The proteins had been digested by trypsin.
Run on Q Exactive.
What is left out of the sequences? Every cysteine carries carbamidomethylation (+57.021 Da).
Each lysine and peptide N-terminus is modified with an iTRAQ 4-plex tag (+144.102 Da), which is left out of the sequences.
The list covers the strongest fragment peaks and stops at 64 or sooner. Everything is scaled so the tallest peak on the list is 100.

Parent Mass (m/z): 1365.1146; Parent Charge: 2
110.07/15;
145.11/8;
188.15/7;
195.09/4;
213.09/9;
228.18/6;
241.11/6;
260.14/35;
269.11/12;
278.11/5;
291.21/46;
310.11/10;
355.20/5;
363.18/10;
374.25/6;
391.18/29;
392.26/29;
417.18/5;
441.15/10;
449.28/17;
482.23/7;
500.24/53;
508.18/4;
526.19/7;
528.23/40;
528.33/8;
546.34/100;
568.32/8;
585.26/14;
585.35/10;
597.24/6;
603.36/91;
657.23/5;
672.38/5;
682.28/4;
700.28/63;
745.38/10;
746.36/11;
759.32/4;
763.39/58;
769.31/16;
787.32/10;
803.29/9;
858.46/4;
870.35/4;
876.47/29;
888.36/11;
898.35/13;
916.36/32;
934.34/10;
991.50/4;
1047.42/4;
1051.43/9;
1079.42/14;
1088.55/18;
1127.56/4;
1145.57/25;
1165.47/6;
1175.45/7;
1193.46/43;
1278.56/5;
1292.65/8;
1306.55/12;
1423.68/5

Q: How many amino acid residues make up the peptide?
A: 22 residues long.

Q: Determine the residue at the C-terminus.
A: Lysine, written K.

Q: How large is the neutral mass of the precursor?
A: Taking the proton mass 1.00728 off the m/z and then multiplying by 2 gives 2728.215 Da.

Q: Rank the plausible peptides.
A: DMHGDSEYNIMFGPDICGPGTK - 0.99

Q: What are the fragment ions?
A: immonium H at 110.07, whole tag at 145.11, internal HG at 195.09, internal PD at 213.09, internal MH-CO at 241.11, b1 at 260.14, internal MH at 269.11, internal YN at 278.11, y1 at 291.21, internal HGD at 310.11, a2 at 363.18, y2-H2O at 374.25, b2 at 391.18, y2 at 392.26, internal FGPD at 417.18, internal MHGD at 441.15, y3 at 449.28, a3 at 500.24, b3 at 528.23, y4-H2O at 528.33, y4 at 546.34, b4 at 585.26, y5-H2O at 585.35, y5 at 603.36, b5-H2O at 682.28, b5 at 700.28, y6-H2O at 745.38, y6-NH3 at 746.36, a6 at 759.32, y6 at 763.39, b6-H2O at 769.31, b6 at 787.32, y7-H2O at 858.46, y7 at 876.47, a7 at 888.36, b7-H2O at 898.35, b7 at 916.36, y8 at 991.50, a8 at 1051.43, b8 at 1079.42, y9 at 1088.55, y10-H2O at 1127.56, y10 at 1145.57, a9 at 1165.47, b9-H2O at 1175.45, b9 at 1193.46, a10 at 1278.56, y11 at 1292.65, b10 at 1306.55, y12 at 1423.68

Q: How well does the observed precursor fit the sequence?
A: The error is -1.0 ppm relative to the theoretical m/z of 1365.1160.

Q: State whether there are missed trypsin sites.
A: Count: 0.

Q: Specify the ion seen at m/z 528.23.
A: The m/z 528.23 peak is b3, meaning the first 3 residues (DMH), charge 1+.

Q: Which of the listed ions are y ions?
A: y1, y2, y3, y4, y5, y6, y7, y8, y9, y10, y11 and y12.